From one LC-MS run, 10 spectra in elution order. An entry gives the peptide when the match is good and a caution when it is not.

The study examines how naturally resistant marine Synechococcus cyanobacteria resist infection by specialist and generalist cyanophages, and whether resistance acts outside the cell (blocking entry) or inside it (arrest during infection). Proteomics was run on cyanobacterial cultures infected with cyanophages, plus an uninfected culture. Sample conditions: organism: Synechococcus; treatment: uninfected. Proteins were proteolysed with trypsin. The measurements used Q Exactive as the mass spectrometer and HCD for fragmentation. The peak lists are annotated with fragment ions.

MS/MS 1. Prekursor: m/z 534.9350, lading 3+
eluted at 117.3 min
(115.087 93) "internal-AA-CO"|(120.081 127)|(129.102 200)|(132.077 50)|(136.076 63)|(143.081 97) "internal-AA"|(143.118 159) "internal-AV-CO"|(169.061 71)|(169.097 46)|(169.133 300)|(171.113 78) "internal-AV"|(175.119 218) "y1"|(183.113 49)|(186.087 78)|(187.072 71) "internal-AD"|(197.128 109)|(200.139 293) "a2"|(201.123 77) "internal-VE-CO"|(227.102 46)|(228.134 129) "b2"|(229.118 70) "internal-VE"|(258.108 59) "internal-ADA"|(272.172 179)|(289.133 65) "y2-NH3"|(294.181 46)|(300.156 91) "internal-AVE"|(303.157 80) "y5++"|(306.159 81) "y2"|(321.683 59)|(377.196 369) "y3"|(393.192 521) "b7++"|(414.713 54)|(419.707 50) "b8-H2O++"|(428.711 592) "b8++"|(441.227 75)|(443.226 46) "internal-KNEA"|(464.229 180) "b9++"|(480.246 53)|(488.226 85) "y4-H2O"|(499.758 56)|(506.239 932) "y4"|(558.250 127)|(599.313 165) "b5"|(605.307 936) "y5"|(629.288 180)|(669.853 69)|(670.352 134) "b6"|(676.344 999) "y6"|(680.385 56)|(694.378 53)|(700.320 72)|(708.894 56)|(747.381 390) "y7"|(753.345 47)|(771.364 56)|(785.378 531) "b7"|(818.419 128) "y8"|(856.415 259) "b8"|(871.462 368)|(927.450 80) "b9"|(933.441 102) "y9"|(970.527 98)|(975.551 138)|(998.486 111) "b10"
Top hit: [+57.0215]-GLKNEADAAAVEAMR
ID confidence: 0.35
Lower-ranked matches: GLK[+57.0215]NEADAAAVEAMR 0.20; GLKNE[+57.0215]ADAAAVEAMR 0.10; something else 0.35
Localization is not certain.
Observed mass: 1601.783 Da

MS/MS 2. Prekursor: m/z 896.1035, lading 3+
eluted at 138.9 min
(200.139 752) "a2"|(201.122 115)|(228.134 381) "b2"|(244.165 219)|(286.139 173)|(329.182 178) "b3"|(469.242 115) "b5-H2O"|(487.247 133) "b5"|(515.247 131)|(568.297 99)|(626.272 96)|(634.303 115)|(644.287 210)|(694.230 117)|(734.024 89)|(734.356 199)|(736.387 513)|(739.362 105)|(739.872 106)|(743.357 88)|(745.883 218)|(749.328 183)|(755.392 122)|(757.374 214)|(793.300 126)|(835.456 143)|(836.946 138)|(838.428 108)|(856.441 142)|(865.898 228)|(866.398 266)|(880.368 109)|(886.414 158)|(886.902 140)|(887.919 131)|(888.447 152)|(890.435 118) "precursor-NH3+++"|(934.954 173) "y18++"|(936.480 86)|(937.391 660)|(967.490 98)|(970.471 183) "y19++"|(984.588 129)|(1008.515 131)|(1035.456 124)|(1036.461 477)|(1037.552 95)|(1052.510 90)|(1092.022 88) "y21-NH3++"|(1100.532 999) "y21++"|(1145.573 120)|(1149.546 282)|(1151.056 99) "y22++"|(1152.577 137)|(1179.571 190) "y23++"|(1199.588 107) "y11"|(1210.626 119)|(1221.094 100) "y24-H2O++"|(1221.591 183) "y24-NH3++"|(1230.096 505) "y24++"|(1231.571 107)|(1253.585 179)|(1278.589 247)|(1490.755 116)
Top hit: [+57.0215]-AVTGTPYAGLENAGQHC[+57.0215]GTSAVQAIR
ID confidence: 0.30
Lower-ranked matches: something else 0.70
Observed mass: 2685.289 Da

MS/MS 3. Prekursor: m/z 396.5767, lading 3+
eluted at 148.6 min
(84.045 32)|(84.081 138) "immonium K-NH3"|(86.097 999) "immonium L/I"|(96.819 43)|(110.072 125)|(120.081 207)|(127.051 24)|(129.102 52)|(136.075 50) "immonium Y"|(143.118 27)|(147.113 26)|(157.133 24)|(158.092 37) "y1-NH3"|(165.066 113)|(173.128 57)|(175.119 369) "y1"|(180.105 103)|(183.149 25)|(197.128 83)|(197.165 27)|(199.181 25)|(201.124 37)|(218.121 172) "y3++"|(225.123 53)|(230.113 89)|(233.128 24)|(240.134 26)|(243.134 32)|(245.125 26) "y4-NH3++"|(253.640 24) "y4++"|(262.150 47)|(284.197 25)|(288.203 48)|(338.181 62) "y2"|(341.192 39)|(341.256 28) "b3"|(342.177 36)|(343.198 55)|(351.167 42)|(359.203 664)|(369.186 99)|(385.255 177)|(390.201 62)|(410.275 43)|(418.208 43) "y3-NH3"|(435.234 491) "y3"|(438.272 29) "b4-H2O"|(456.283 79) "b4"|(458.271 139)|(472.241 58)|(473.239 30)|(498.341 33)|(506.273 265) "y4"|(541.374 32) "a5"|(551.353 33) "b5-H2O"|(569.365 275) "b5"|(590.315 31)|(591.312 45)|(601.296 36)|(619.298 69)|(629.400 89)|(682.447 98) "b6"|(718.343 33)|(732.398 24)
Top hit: KVIDLLAPYR
ID confidence: 0.99
Lower-ranked matches: none found
Observed mass: 1186.708 Da | Peptide ends: one end was not made by the enzyme

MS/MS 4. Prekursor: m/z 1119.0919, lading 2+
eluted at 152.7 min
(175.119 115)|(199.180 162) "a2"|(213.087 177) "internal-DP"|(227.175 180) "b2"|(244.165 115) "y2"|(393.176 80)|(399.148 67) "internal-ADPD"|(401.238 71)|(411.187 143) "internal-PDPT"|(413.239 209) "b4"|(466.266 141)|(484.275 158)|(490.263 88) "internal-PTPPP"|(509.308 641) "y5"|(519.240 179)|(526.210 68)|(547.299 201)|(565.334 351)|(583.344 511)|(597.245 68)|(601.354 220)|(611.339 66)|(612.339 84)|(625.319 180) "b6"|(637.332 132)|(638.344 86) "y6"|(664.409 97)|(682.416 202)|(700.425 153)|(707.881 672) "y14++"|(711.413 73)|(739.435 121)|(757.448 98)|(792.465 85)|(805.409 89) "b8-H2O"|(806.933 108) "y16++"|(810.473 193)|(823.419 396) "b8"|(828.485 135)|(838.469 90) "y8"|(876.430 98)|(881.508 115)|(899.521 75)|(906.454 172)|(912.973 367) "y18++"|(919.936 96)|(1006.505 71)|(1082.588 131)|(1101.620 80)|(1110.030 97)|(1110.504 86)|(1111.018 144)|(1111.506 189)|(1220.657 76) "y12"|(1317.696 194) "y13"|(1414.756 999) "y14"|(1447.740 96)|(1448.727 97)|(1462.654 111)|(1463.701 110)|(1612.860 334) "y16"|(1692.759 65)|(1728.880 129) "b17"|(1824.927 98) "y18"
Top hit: LIADPDPTPPPEGVSLEPPAPK
ID confidence: 0.90
Lower-ranked matches: none found
Observed mass: 2236.169 Da | Peptide ends: one end was not made by the enzyme

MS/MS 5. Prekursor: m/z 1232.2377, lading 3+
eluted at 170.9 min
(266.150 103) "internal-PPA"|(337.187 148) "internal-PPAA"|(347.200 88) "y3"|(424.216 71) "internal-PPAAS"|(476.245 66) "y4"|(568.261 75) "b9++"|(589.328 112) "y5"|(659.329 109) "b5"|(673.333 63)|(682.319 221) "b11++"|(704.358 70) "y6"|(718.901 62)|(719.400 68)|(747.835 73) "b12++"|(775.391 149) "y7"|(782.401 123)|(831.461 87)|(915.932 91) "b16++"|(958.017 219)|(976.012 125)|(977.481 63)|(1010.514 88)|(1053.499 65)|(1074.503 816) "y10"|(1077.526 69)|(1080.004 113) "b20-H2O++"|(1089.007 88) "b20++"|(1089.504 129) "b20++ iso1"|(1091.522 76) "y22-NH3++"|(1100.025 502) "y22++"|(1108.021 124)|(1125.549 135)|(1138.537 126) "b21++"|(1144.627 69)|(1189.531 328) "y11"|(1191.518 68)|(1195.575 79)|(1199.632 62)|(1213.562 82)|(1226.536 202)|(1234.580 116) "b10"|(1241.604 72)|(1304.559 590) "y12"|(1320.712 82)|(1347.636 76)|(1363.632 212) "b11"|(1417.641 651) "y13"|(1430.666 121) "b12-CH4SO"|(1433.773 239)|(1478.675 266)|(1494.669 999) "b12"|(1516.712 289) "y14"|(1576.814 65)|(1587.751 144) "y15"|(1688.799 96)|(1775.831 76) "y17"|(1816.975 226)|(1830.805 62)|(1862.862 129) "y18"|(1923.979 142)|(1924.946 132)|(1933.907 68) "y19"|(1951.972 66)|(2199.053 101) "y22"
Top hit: M[+15.9949]QNLRPDYTVEMPPAASSTAVLDDPSDADLEATR with an M+2 precursor
ID confidence: 0.99
Lower-ranked matches: none found
Observed mass: 3693.691 Da (M+2 peak)

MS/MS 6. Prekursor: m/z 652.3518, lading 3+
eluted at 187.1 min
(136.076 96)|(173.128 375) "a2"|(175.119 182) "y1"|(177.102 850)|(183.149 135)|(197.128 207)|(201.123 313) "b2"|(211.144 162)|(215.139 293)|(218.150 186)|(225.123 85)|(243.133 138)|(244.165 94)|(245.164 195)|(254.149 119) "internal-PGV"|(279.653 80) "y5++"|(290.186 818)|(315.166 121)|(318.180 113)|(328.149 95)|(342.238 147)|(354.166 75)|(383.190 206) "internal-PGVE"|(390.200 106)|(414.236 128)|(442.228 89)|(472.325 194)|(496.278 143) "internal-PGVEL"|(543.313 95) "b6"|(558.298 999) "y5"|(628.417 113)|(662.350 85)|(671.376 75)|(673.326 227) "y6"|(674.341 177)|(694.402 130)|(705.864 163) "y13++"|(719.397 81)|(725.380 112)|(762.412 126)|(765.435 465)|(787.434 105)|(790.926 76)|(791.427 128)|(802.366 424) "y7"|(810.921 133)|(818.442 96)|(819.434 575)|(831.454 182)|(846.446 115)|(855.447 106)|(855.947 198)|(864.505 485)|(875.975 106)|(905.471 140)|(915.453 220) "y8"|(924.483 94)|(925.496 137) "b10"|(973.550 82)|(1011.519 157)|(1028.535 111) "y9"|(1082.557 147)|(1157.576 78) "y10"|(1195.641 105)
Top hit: SLLSAAPGVELIEDPATNR with an M+2 precursor
ID confidence: 0.99
Lower-ranked matches: none found
Observed mass: 1954.034 Da (M+2 peak)

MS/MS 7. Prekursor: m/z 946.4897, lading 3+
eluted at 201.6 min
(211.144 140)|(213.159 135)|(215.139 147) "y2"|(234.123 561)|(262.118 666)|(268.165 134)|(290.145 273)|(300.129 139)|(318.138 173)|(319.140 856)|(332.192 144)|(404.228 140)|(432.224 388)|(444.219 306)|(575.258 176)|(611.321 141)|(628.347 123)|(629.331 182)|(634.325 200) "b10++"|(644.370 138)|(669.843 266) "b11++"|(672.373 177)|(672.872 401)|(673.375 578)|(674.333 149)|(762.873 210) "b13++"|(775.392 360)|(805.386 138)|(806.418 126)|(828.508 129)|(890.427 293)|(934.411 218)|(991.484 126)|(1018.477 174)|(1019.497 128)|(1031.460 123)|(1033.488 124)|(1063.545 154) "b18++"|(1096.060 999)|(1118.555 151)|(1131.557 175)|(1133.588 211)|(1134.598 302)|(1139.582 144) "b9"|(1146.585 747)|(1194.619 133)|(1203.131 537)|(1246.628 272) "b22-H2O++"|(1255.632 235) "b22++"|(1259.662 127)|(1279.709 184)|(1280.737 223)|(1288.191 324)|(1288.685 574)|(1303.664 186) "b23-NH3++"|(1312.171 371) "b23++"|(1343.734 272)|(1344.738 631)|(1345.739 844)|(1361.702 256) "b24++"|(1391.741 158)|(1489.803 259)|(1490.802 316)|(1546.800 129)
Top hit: LLQVAH[+57.0215]QYEQAADVFAQRPEASLVP
ID confidence: 0.20
Lower-ranked matches: LLQVAHQYE[+57.0215]QAADVFAQRPEASLVP 0.05; something else 0.75
Localization is not certain.
Observed mass: 2836.447 Da

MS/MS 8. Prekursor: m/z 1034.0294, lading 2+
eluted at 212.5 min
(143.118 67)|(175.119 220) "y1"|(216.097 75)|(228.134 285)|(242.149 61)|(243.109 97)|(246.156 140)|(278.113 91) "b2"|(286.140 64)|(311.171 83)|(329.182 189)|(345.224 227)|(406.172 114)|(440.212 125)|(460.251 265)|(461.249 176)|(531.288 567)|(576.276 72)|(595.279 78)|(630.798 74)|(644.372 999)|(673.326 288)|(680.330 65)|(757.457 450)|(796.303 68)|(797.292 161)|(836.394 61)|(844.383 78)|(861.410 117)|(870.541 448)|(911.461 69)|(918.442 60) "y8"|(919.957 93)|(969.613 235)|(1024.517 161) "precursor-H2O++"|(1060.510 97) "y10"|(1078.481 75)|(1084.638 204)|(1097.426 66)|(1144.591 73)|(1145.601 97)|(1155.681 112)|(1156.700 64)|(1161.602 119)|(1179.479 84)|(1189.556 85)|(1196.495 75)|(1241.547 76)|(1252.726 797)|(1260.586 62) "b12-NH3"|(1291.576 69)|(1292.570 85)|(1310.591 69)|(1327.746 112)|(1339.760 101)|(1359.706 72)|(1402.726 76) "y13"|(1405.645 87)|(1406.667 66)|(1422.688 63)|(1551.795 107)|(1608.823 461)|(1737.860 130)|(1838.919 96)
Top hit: NYISSVQITAAETVGVEER with an M+1 precursor
ID confidence: 0.30
Lower-ranked matches: something else 0.70
Observed mass: 2066.044 Da (M+1 peak)

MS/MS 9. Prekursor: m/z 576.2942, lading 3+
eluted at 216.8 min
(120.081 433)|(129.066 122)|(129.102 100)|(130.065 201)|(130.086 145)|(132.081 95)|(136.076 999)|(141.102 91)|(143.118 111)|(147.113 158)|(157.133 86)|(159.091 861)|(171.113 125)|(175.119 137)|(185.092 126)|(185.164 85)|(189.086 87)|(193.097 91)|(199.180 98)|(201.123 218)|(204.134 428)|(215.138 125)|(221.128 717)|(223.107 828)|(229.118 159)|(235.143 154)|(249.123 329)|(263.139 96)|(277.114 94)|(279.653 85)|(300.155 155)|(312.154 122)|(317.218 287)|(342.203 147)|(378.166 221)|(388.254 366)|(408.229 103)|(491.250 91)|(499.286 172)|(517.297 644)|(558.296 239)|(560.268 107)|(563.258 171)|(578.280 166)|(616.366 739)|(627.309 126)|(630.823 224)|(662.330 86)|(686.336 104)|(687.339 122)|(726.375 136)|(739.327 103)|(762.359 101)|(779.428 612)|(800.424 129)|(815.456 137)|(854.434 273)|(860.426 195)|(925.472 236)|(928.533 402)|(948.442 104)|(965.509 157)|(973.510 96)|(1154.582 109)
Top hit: unknown
Observed mass: 1725.861 Da

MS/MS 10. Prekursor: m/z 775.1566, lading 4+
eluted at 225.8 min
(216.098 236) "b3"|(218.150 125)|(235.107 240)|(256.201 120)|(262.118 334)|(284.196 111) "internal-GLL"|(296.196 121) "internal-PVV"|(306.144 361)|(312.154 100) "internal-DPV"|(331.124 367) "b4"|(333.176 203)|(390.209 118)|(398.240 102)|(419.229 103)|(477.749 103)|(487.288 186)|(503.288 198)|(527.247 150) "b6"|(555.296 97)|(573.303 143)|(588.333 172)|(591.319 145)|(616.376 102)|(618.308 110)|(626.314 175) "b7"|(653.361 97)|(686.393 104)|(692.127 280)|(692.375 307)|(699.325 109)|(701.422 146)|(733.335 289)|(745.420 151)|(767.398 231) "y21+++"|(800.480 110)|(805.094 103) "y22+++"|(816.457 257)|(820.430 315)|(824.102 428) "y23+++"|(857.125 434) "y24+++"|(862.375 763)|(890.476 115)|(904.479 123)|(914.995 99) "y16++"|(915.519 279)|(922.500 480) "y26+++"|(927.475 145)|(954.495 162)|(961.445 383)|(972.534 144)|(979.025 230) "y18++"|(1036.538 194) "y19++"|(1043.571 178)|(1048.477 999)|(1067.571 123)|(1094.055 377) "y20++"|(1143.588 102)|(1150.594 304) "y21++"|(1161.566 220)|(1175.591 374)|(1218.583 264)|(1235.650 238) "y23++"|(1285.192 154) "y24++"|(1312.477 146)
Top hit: SGADPVVGLLDDGADDVLRKPFGLEELAAR with an M+2 precursor
ID confidence: 0.90
Lower-ranked matches: none found
Observed mass: 3096.597 Da (M+2 peak)